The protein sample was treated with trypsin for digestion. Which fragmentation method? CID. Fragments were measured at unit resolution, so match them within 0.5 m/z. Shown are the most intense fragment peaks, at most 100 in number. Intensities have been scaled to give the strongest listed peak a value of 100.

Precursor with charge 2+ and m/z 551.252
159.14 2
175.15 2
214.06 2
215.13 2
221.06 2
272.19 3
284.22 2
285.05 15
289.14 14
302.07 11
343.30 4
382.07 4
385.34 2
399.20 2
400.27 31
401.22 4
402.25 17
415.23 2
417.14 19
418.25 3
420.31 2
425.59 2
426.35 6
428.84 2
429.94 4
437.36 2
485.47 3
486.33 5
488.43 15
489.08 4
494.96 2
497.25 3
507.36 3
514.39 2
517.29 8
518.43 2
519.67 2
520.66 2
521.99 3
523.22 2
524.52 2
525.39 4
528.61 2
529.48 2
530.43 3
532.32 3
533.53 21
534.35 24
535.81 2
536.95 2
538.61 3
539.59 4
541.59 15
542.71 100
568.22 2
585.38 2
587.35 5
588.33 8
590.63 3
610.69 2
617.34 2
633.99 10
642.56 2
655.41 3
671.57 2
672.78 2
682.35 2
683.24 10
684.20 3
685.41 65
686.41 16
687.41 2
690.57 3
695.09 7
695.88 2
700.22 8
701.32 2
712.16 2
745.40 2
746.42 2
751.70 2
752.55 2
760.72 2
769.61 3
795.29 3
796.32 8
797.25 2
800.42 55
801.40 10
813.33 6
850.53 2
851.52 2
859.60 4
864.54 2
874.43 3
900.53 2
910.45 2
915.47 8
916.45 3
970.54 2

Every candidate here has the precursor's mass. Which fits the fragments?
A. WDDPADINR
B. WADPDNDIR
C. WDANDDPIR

Select A (WDDPADINR). Ion types: b and y; matched: 16 for A, 4 for B and 6 for C.

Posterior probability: 0.99
Ion assignments: parent-H2O²⁺ 542.71, y6 685.41, y7 800.42, b3 417.14, y3 402.25, y6 iso1 686.41, b2-NH3 285.05, y2 289.14, b2 302.07, b6-NH3 683.24, y7 iso1 801.40, b7-NH3 796.32, y8 915.47, y4 517.29, b6 700.22, y5 588.33, b7 813.33, b6-NH3 iso1 684.20, b7-H2O 795.29, y8 iso1 916.45, y2-NH3 272.19, b3 iso1 418.25, y4 iso1 518.43, b3-H2O 399.20, b5 585.38, b7-NH3 iso1 797.25, b6 iso1 701.32